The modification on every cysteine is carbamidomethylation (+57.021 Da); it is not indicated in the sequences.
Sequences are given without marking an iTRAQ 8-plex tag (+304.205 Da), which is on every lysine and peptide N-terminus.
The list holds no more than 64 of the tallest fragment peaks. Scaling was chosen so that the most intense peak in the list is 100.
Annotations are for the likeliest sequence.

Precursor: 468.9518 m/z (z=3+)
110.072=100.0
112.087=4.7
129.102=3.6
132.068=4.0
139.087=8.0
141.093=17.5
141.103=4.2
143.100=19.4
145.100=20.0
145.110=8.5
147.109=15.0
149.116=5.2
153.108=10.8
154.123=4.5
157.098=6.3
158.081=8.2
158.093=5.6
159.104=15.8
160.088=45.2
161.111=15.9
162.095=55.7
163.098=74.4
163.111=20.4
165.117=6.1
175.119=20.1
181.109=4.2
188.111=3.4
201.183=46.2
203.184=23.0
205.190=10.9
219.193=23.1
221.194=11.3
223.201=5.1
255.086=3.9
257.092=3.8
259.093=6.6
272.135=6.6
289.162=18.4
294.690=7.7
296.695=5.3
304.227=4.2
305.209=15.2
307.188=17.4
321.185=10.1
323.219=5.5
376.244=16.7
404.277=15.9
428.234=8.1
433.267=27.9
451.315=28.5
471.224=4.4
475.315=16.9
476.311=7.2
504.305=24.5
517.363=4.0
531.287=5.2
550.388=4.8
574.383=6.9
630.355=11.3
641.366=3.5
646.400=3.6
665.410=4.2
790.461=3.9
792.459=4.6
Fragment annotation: 110.072 (imm H), 451.315 (y1), 433.267 (b1), 504.305 (b2), 305.209 (tag ion), 321.185 (b3²⁺), 428.234 (b5²⁺), 476.311 (a2), 550.388 (y2), 665.410 (y3), 641.366 (b3)
Interpretation: QAHVDVK
ID confidence: 98%
Precursor mass error: -0.7 ppm | Share of listed intensity explained: 25% | Bonds covered: 6 of 6 | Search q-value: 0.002 | Source protein: Succinate--CoA ligase [ADP-forming] subunit beta, mitochondrial (SUCLA2, Q9P2R7) | Protein positions: 452-458 | Order taken from the database: none

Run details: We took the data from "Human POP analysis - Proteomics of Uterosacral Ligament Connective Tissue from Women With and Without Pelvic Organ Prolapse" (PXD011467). The sample was taken from Homo sapiens. Sample details: material: uterosacral ligament connective tissue. Proteins were proteolysed with trypsin. Spectrometer: Q Exactive.